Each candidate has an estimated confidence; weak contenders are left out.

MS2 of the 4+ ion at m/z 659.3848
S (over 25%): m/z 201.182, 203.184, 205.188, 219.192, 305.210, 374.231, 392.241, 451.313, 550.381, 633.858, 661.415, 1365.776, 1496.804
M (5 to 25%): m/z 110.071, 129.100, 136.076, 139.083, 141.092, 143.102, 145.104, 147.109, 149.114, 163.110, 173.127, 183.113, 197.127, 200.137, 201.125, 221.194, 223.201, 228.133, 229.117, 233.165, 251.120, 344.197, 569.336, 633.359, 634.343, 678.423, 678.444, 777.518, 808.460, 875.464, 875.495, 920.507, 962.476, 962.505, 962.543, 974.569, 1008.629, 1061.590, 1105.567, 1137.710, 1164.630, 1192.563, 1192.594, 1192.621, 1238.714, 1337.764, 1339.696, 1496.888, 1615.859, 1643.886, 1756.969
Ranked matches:
  [+304.2054]-SPSK[+304.2054]EEVMFLTVQVK[+304.2054] (99%)
Modifications: an iTRAQ 8-plex tag on the N-terminus, an iTRAQ 8-plex tag on K4 and an iTRAQ 8-plex tag on K15 | Formula: C98[13C]21H200N27[15N]3O33S | Theoretical neutral mass: 2633.5230 Da | Precursor error: -4.9 ppm | Share of listed intensity explained: 49% | Backbone bonds with an ion: 12 of 14 | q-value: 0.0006 | Source protein: Alpha-2-macroglobulin (A2M, A0ABI7YCN6) | Location: 83-97 | Protein's organism: Felis catus | Precursor neutral mass: 2633.510 Da
Fragment matches: y1 +K[+304.2054] 451.313; y2 +V 550.381; y3 +Q 678.444; y4 +V 777.518; b1 +[+304.2054]-S 392.241; b4 +PSK[+304.2054] 1008.629; b5^2+ +E 569.336; b6^2+ +E 633.858; b7 +V 1365.776; b8 +M 1496.804; b9 +F 1643.886; b10 +L 1756.969; y3-17 661.415; b11-18^2+ 920.507; int VQ-28 200.137; int VQ 228.133; int EV 229.117; intact tag 305.210

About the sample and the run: The sample was sourced from Felis catus. Sample conditions: time: 7 days post-infection. The digestion used trypsin. Tandem mass spectra were obtained on TripleTOF 5600.